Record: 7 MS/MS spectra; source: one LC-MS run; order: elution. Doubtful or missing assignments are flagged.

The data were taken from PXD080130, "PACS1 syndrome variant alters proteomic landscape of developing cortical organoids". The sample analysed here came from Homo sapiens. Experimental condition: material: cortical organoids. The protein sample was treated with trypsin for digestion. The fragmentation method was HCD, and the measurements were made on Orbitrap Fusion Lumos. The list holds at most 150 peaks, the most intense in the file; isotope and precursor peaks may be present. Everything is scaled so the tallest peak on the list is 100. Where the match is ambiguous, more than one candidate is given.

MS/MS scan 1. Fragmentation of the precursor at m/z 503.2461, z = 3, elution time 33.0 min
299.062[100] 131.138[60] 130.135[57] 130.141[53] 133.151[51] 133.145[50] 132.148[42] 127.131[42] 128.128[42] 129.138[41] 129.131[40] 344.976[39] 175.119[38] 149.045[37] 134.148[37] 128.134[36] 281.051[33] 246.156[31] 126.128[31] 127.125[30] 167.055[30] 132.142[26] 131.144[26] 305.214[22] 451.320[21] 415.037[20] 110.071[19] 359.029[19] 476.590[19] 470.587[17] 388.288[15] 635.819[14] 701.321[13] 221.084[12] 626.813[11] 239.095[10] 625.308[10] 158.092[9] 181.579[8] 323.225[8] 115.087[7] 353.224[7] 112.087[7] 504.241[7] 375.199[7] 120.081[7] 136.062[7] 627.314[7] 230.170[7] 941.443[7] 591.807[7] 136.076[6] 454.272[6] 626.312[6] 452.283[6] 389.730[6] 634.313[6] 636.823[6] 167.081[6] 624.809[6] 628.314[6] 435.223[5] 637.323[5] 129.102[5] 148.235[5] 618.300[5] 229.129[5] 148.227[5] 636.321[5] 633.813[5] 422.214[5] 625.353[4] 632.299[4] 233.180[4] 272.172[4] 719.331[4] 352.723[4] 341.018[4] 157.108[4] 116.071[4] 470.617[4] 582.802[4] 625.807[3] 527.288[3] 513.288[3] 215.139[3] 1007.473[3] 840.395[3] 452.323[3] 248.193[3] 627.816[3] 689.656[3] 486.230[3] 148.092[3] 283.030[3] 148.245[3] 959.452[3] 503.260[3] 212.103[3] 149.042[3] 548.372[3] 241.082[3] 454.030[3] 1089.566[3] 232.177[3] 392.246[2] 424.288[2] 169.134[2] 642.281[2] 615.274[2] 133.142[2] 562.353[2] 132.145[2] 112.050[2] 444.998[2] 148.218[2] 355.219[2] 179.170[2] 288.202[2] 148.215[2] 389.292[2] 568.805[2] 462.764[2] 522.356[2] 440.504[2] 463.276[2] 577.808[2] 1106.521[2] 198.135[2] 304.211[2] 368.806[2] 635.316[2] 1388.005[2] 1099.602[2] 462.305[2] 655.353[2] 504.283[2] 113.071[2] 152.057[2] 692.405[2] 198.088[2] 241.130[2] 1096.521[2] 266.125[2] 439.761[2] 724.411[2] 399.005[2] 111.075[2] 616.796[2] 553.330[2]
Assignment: [+304.2071]-FTRS[+79.9663]QEEAR [moderate] / [+304.2071]-FT[+79.9663]RSQEEAR [very weak]
Positional isomers that this scan does not fully resolve.
From protein: Apoptotic chromatin condensation inducer in the nucleus (ACIN1, Q9UKV3)
Position in protein: 340-348
Precursor neutral mass: 1506.716 Da
Annotation, taking the likeliest candidate:
112.087  imm(R-NH3)
120.081  imm(F)
126.128  tag reporter
127.125  tag reporter
127.131  tag reporter
128.128  tag reporter
128.134  tag reporter
129.131  tag reporter
129.138  tag reporter
130.135  tag reporter
130.141  tag reporter
131.138  tag reporter
131.144  tag reporter
132.142  tag reporter
132.145  tag reporter
132.148  tag reporter
133.142  tag reporter
133.145  tag reporter
133.151  tag reporter
134.148  tag reporter
157.108  y1-H2O
158.092  y1-NH3
175.119  y1
229.129  y2-NH3
246.156  y2
305.214  whole tag
355.219  b3++
375.199  y3
389.730  b4-H3PO4++
424.288  a1
452.283  b1
470.587  parent-H3PO4+++
486.230  y4-H2O
553.330  b2
582.802  b7-H3PO4++
615.274  y5-NH3
632.299  y5
692.405  b3-NH3
701.321  y6-H3PO4

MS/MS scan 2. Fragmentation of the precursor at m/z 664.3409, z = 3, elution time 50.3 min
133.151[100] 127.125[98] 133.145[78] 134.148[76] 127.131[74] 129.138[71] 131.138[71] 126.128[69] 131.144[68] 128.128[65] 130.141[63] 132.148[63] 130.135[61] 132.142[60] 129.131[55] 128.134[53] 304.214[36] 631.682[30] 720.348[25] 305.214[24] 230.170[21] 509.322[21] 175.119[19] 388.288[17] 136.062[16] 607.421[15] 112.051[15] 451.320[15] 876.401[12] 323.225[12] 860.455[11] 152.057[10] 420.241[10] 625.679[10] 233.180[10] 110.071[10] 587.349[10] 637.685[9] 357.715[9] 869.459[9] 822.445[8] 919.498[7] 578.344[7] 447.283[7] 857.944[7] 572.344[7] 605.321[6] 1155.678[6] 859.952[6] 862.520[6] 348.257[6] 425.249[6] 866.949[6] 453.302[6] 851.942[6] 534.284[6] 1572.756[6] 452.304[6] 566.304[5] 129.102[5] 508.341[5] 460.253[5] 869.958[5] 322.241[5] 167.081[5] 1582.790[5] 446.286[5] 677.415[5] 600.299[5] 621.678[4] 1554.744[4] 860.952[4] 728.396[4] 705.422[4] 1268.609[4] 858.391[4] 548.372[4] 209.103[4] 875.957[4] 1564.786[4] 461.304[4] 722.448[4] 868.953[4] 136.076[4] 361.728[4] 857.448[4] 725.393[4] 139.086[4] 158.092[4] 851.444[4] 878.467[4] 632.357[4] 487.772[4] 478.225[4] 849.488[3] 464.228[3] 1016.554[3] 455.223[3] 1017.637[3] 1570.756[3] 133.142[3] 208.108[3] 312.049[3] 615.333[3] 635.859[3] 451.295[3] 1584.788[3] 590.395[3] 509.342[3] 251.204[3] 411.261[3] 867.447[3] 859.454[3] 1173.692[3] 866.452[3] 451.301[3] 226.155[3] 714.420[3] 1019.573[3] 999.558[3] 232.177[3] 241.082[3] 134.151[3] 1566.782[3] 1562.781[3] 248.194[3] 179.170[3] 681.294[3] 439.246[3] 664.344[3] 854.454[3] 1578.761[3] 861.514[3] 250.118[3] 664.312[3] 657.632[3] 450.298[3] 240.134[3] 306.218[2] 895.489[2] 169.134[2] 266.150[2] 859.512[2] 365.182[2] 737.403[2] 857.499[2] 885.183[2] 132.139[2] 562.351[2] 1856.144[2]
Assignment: [+304.2071]-RSPS[+79.9663]YPPPGC[+57.0215]GK[+304.2071] [moderate] / [+304.2071]-RS[+79.9663]PSYPPPGC[+57.0215]GK[+304.2071] [very weak]
Positional isomers that this scan does not fully resolve.
From protein: Protein mono-ADP-ribosyltransferase PARP8 (PARP8, Q8N3A8)
Position in protein: 288-299
Precursor neutral mass: 1990.001 Da
Annotation, taking the likeliest candidate:
126.128  tag reporter
127.125  tag reporter
127.131  tag reporter
128.128  tag reporter
128.134  tag reporter
129.131  tag reporter
129.138  tag reporter
130.135  tag reporter
130.141  tag reporter
131.138  tag reporter
131.144  tag reporter
132.139  tag reporter
132.142  tag reporter
132.148  tag reporter
133.142  tag reporter
133.145  tag reporter
133.151  tag reporter
134.148  tag reporter
134.151  tag reporter
136.076  imm(Y)
305.214  whole tag
306.218  whole tag 13C
357.715  b4-H3PO4++
439.246  b5-H3PO4++
451.320  y1
460.253  y6++
487.772  b6-H3PO4++
508.341  y2
509.342  y2 13C
631.682  parent-H3PO4+++
664.344  parent+++
714.420  b4-H3PO4
725.393  y4
822.445  y5
919.498  y6
1016.554  y7

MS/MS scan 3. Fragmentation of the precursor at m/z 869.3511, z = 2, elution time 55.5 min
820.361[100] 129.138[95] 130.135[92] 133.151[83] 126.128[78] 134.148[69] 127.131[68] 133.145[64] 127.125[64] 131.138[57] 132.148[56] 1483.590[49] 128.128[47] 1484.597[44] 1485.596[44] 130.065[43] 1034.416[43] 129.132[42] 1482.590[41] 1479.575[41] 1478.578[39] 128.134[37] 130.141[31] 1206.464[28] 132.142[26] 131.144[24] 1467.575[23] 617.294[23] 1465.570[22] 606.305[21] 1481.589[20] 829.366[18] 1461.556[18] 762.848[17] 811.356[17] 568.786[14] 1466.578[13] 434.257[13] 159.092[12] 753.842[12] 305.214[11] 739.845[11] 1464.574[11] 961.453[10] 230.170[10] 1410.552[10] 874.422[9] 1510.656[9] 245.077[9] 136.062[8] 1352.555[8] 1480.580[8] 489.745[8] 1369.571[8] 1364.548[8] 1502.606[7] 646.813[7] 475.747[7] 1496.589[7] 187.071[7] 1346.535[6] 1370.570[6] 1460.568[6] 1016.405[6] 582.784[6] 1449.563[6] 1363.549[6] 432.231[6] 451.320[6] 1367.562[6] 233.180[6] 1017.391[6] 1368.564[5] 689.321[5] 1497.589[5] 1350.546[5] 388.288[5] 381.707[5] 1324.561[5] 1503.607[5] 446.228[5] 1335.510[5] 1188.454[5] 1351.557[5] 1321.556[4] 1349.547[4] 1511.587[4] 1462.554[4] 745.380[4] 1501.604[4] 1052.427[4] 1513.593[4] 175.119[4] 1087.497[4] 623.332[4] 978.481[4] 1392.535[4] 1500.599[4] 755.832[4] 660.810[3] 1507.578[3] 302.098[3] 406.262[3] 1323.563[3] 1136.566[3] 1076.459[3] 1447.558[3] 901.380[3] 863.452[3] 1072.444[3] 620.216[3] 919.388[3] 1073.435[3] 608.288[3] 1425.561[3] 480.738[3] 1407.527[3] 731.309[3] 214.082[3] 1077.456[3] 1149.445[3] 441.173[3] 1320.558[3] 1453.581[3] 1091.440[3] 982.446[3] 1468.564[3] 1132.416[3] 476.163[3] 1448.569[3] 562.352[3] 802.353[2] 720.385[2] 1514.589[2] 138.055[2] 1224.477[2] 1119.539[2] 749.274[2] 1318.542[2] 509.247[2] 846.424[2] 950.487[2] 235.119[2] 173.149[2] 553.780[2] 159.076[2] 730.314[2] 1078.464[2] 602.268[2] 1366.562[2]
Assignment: [+304.2071]-EGDRESWS[+79.9663]SGED [very strong]
Elemental formula: C61[13C]7H102N17[15N]2O32P
From protein: Nestin (NES, P48681)
Position in protein: 1610-1621
Precursor neutral mass: 1736.688 Da
Residues the ladder does not order: G2-D3, R4-S6, S8-D12
Annotation:
126.128  tag reporter
127.125  tag reporter
127.131  tag reporter
128.128  tag reporter
128.134  tag reporter
129.132  tag reporter
129.138  tag reporter
130.135  tag reporter
130.141  tag reporter
131.138  tag reporter
131.144  tag reporter
132.142  tag reporter
132.148  tag reporter
133.145  tag reporter
133.151  tag reporter
134.148  tag reporter
159.092  imm(W)
245.077  y2-H2O
302.098  y3-H2O
305.214  whole tag
406.262  a1
434.257  b1
476.163  y5-H3PO4
480.738  b6-H2O++
489.745  b6++
582.784  b7++
606.305  b3
617.294  b8-H3PO4++
660.810  b9-H3PO4++
689.321  b10-H3PO4++
745.380  b4-NH3
749.274  y7-H3PO4
753.842  b11-H3PO4++
820.361  parent-H3PO4++
874.422  b5-NH3
950.487  a6
961.453  b6-NH3
978.481  b6
1034.416  y9-H3PO4
1149.445  y10-H3PO4
1206.464  y11-H3PO4

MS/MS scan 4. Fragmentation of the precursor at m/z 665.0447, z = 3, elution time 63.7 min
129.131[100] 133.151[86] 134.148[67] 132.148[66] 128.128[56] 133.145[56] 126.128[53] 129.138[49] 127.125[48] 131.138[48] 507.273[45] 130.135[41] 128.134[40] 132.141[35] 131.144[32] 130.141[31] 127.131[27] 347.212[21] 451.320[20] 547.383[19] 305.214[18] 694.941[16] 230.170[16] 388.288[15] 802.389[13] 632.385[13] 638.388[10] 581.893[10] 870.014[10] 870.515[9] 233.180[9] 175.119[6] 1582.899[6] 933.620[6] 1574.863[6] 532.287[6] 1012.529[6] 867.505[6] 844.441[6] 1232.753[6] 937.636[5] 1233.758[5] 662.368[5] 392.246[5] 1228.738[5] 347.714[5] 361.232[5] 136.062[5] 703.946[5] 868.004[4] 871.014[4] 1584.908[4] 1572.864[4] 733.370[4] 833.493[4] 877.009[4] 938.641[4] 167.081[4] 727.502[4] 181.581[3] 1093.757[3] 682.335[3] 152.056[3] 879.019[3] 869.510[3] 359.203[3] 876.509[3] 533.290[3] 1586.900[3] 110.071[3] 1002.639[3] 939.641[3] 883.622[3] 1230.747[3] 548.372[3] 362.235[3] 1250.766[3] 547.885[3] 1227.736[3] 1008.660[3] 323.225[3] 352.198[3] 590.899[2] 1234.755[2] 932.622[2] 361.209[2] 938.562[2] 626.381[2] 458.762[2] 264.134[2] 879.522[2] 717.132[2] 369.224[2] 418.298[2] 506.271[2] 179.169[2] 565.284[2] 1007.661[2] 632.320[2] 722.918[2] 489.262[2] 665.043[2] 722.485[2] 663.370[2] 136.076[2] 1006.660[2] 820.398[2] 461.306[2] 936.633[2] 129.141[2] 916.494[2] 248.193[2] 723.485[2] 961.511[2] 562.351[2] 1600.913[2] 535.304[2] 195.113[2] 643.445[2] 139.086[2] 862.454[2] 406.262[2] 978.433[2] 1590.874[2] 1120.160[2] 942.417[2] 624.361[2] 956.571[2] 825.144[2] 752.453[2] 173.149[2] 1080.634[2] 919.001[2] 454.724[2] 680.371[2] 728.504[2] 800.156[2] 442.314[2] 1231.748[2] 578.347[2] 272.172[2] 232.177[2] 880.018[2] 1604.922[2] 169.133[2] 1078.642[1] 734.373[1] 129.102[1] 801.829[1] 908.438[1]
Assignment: [+304.2071]-SDPES[+79.9663]PIK[+304.2071]K[+304.2071] [very strong]
Elemental formula: C67[13C]21H149N14[15N]6O28P
From protein: EH domain-binding protein 1 (EHBP1, Q8NDI1)
Position in protein: 747-755
Precursor neutral mass: 1992.112 Da
Residues the ladder does not order: P3-E4, P6-I7
Annotation:
126.128  tag reporter
127.125  tag reporter
127.131  tag reporter
128.128  tag reporter
128.134  tag reporter
129.131  tag reporter
129.138  tag reporter
129.141  tag reporter
130.135  tag reporter
130.141  tag reporter
131.138  tag reporter
131.144  tag reporter
132.141  tag reporter
132.148  tag reporter
133.145  tag reporter
133.151  tag reporter
134.148  tag reporter
305.214  whole tag
392.246  b1
442.314  y2++
451.320  y1
489.262  b2-H2O
507.273  b2
547.383  y4++
547.885  y4++ 13C
581.893  y5-H3PO4++
632.385  parent-H3PO4+++
643.445  int. PIK[+304.2071]
665.043  parent+++
694.941  y7-H3PO4++
722.918  b8-H3PO4++
733.370  b4
734.373  b4 13C
752.453  y8-H3PO4++
802.389  b5-H3PO4
883.622  y2
1012.529  b7-H3PO4
1093.757  y4

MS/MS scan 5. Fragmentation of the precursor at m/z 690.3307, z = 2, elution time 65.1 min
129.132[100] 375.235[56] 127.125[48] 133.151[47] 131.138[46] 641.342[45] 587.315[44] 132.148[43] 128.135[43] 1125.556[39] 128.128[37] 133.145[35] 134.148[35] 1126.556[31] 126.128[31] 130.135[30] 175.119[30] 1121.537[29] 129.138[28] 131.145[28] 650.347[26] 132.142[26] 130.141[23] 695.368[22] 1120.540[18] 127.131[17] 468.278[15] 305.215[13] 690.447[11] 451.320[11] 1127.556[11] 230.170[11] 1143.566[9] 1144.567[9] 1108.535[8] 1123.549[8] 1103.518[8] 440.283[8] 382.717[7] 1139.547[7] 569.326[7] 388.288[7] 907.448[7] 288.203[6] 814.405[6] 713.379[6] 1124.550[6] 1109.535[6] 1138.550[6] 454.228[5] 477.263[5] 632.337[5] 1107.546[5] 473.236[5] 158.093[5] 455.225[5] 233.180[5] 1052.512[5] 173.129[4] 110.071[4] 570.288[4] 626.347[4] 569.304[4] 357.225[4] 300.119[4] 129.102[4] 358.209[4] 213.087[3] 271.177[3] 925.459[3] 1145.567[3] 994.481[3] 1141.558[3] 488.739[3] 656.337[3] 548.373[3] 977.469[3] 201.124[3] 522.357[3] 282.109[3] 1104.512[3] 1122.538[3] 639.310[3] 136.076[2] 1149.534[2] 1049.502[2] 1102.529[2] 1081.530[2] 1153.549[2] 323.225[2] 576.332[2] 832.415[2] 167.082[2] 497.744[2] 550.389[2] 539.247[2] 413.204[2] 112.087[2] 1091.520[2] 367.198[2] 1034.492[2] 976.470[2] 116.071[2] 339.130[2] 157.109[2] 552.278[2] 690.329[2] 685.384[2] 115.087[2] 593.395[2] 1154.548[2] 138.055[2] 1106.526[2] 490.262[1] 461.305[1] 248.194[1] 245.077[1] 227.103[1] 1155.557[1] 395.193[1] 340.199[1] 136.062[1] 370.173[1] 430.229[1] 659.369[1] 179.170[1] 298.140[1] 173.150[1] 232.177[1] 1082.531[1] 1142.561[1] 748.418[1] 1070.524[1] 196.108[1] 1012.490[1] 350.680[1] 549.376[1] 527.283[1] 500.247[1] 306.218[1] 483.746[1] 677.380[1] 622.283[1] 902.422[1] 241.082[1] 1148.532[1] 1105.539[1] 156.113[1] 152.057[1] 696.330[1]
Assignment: [+304.2071]-YTGS[+79.9663]PDSLR [very strong]
Elemental formula: C50[13C]7H92N13[15N]2O22P
Precursor neutral mass: 1378.647 Da
Residues the ladder does not order: none
Annotation:
112.087  imm(R-NH3)
126.128  tag reporter
127.125  tag reporter
127.131  tag reporter
128.128  tag reporter
128.135  tag reporter
129.132  tag reporter
129.138  tag reporter
130.135  tag reporter
130.141  tag reporter
131.138  tag reporter
131.145  tag reporter
132.142  tag reporter
132.148  tag reporter
133.145  tag reporter
133.151  tag reporter
134.148  tag reporter
136.076  imm(Y)
157.109  y1-H2O
158.093  y1-NH3
173.129  int. SL-CO
175.119  y1
201.124  int. SL
213.087  int. PD
271.177  y2-NH3
282.109  int. PDS-H2O
288.203  y2
300.119  int. PDS
305.215  whole tag
306.218  whole tag 13C
357.225  y3-H2O
358.209  y3-NH3
375.235  y3
413.204  int. PDSL
440.283  a1
468.278  b1
473.236  y4-NH3
490.262  y4
569.304  y5-H2O
569.326  b2
570.288  y5-NH3
587.315  y5
626.347  b3
641.342  parent-H3PO4++
656.337  y6-H3PO4
690.329  parent++
695.368  b4-H3PO4
814.405  y8-H3PO4
907.448  b6-H3PO4
994.481  b7-H3PO4

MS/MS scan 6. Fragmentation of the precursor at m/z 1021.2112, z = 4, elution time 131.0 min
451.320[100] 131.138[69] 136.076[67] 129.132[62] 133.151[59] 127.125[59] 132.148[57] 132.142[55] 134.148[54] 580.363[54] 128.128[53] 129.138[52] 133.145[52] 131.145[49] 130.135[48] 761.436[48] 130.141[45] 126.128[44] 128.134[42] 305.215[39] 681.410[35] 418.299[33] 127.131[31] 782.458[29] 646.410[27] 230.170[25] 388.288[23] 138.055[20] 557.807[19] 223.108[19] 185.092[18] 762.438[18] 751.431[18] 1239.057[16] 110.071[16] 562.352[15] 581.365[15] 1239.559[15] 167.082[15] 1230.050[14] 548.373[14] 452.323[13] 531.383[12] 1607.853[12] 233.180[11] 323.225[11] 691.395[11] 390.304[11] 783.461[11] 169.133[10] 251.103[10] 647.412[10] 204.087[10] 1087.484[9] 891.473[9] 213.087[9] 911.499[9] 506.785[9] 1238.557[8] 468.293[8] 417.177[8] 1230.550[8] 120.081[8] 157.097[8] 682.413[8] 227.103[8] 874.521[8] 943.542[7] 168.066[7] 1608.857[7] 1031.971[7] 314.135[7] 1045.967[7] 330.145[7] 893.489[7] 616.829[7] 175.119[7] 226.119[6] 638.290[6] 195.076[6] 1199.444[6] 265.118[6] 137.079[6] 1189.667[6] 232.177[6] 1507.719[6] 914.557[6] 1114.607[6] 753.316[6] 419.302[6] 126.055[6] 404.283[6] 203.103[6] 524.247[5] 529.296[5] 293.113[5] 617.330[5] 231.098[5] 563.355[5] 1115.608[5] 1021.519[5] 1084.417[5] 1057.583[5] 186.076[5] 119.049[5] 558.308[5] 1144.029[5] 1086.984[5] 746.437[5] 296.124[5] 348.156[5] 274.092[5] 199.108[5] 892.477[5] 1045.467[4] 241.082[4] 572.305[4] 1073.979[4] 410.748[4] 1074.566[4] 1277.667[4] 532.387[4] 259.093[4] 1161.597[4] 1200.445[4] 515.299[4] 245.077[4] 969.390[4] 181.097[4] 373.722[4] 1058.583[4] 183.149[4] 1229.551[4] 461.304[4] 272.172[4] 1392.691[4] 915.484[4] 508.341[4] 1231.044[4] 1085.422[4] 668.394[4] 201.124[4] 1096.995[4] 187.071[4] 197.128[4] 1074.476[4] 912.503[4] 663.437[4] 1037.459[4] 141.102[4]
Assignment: [+304.2071]-LLDDIS[+79.9663]NGYDDSEDGGHTLGDPSYSYETTEK[+304.2071] [very strong]
Elemental formula: C159[13C]14H260N37[15N]4O70P
From protein: Microtubule-associated protein 1B (MAP1B, P46821)
Position in protein: 1983-2013
Precursor neutral mass: 4080.816 Da
Residues the ladder does not order: S6-D11, S12-Y24
Annotation:
110.071  imm(H)
126.128  tag reporter
127.125  tag reporter
127.131  tag reporter
128.128  tag reporter
128.134  tag reporter
129.132  tag reporter
129.138  tag reporter
130.135  tag reporter
130.141  tag reporter
131.138  tag reporter
131.145  tag reporter
132.142  tag reporter
132.148  tag reporter
133.145  tag reporter
133.151  tag reporter
134.148  tag reporter
136.076  imm(Y)
137.079  imm(Y) 13C
157.097  int. PS-CO
167.082  int. PS-H2O
185.092  int. PS
203.103  int. TT
213.087  int. DP
223.108  int. SY-CO
231.098  int. ET
245.077  int. ED
251.103  int. SY
265.118  int. YE-CO
293.113  int. YE
305.215  whole tag
330.145  int. PSY-H2O
348.156  int. PSY
390.304  a1
418.299  b1
419.302  b1 13C
451.320  y1
452.323  y1 13C
531.383  b2
532.387  b2 13C
562.352  y2-H2O
563.355  y2-H2O 13C
580.363  y2
581.365  y2 13C
646.410  b3
647.412  b3 13C
681.410  y3
682.413  y3 13C
761.436  b4
762.438  b4 13C
782.458  y4
783.461  y4 13C
874.521  b5
893.489  y5-H2O
911.499  y5
912.503  y5 13C
943.542  b6-H3PO4
1045.467  b17-H3PO4++
1045.967  b17-H3PO4++ 13C
1057.583  b7-H3PO4
1058.583  b7-H3PO4 13C
1074.566  y6
1114.607  b8-H3PO4
1115.608  b8-H3PO4 13C
1161.597  y7
1238.557  b21-H3PO4++
1239.057  y20++
1239.559  y20++ 13C
1277.667  b9-H3PO4
1392.691  b10-H3PO4
1507.719  b11-H3PO4

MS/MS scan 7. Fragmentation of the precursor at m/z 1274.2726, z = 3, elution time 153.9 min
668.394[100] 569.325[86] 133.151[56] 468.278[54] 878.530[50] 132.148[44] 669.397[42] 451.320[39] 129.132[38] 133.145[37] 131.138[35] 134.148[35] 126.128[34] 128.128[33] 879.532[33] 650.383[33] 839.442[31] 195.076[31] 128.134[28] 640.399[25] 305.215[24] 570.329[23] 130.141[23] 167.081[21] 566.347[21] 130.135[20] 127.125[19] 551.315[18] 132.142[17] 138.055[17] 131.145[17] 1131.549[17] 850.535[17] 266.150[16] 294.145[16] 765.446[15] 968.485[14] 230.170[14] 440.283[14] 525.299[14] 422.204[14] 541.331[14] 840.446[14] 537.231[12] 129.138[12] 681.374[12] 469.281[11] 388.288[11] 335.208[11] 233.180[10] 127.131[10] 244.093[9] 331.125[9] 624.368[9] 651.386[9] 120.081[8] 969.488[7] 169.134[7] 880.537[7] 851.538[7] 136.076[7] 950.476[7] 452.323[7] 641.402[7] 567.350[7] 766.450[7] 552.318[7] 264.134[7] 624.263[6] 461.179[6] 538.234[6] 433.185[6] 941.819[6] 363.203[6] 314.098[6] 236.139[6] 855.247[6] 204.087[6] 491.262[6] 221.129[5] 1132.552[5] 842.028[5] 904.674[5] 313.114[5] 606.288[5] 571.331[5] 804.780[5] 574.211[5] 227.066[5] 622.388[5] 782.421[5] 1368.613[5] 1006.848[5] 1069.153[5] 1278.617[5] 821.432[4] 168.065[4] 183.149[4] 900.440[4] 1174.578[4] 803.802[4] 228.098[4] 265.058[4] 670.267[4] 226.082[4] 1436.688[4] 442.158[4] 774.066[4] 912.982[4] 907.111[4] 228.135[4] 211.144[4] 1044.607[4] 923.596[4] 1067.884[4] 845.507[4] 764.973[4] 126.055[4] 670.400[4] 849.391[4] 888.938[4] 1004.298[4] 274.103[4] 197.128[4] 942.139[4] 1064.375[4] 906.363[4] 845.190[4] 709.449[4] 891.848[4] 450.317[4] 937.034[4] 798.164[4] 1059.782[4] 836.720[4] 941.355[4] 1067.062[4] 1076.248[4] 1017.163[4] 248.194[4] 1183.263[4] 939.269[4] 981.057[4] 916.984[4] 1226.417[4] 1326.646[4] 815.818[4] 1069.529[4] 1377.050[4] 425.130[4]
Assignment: [+304.2071]-YTVPLPS[+79.9663]PVQDSENLSGESGTFYEGTDDK[+304.2071] [moderate] / [+304.2071]-YTVPLPSPVQDSENLS[+79.9663]GESGTFYEGTDDK[+304.2071] [very weak] / [+304.2071]-YTVPLPSPVQDS[+79.9663]ENLSGESGTFYEGTDDK[+304.2071] [very weak]
Positional isomers that this scan does not fully resolve.
From protein: Microtubule-associated protein 2 (MAP2, P11137)
Position in protein: 875-903
Precursor neutral mass: 3819.796 Da
Annotation, taking the likeliest candidate:
120.081  imm(F)
126.128  tag reporter
127.125  tag reporter
127.131  tag reporter
128.128  tag reporter
128.134  tag reporter
129.132  tag reporter
129.138  tag reporter
130.135  tag reporter
130.141  tag reporter
131.138  tag reporter
131.145  tag reporter
132.142  tag reporter
132.148  tag reporter
133.145  tag reporter
133.151  tag reporter
134.148  tag reporter
136.076  imm(Y)
169.134  int. VP-CO
183.149  int. PL-CO
197.128  int. VP
211.144  int. PL
228.135  int. VQ
244.093  int. QD
265.058  int. PS[+79.9663]
274.103  int. SGE
305.215  whole tag
313.114  int. QDS-H2O
331.125  int. QDS
440.283  a1
451.320  y1
452.323  y1 13C
461.179  int. PS[+79.9663]PV
468.278  b1
469.281  b1 13C
541.331  a2
551.315  b2-H2O
552.318  b2-H2O 13C
566.347  y2
567.350  y2 13C
569.325  b2
570.329  b2 13C
571.331  b2 13C2
640.399  a3
641.402  a3 13C
650.383  b3-H2O
651.386  b3-H2O 13C
668.394  b3
669.397  b3 13C
670.400  b3 13C2
681.374  y3
765.446  b4
766.450  b4 13C
782.421  y4
821.432  y5-H2O
839.442  y5
840.446  y5 13C
850.535  a5
851.538  a5 13C
878.530  b5
879.532  b5 13C
880.537  b5 13C2
950.476  y6-H2O
968.485  y6
969.488  y6 13C
1044.607  b7-H3PO4
1131.549  y7
1132.552  y7 13C
1278.617  y8
1436.688  y10